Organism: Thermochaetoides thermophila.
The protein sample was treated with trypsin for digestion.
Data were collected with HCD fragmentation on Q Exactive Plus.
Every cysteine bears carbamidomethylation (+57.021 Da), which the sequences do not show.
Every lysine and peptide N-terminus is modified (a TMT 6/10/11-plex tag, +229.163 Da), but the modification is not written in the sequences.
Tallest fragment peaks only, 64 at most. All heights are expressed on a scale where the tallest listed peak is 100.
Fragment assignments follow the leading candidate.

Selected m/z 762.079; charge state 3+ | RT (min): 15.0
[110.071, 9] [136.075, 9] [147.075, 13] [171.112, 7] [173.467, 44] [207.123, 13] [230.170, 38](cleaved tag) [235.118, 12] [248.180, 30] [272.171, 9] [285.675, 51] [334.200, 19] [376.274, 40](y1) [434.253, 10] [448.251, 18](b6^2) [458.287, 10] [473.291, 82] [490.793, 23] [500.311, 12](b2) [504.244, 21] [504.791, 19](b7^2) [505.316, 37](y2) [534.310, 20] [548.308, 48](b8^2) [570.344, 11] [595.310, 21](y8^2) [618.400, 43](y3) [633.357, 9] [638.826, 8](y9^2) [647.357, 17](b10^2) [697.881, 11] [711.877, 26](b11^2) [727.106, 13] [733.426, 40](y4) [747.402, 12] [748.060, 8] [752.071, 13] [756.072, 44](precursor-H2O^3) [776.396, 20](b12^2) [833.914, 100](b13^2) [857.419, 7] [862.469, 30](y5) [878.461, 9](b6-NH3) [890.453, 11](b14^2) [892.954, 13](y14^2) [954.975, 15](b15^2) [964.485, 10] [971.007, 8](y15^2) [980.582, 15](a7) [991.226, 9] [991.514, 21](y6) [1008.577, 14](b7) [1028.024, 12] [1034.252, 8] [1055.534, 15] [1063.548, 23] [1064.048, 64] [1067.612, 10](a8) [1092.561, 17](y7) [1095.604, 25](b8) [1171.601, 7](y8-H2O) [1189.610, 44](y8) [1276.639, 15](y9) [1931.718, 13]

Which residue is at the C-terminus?
Lysine, symbol K.

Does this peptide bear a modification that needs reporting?
No modifications to list.

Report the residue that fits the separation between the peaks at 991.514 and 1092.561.
Difference 101.047, in line with threonine (T) (residue mass 101.048).

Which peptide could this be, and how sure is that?
NRPPNSISPTEEDLEK (prob. 0.99)